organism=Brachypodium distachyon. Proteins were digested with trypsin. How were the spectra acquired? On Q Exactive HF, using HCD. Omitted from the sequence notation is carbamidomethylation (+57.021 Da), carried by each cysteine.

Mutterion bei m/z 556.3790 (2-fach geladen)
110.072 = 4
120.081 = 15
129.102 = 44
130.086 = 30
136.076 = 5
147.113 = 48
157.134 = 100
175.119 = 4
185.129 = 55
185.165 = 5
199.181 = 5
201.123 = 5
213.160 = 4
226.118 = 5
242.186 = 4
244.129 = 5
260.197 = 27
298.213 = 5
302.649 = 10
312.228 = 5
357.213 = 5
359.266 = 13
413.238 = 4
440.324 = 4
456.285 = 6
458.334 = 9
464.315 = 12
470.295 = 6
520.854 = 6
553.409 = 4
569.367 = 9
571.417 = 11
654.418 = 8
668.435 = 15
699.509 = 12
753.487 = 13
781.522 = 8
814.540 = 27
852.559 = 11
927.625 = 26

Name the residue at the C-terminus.
The residue is lysine (K).

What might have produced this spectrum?
ALLDKLVVLK [0.99]

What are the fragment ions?
y1 = 147.113; y2 = 260.197; y3 = 359.266; y4 = 458.334; y5 = 571.417; y6 = 699.509; y7 = 814.540; y8 = 927.625; y8++ = 464.315; y9++ = 520.854; b2 = 185.129; b3 = 298.213; b4 = 413.238; b6 = 654.418; b7 = 753.487; b8 = 852.559; y1-H2O = 129.102; y1-NH3 = 130.086; y2-H2O = 242.186; y4-H2O = 440.324; a2 = 157.134; int. LV-CO = 185.165; int. LV = 213.160; int. DK = 244.129; int. LVV = 312.228; int. LDK = 357.213; int. DKLV = 456.285; int. LLDK = 470.295

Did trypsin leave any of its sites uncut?
Missed sites: 1, after K5.

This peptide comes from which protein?
UTP--glucose-1-phosphate uridylyltransferase (LOC100830469, I1ISL8), residues 81 to 90.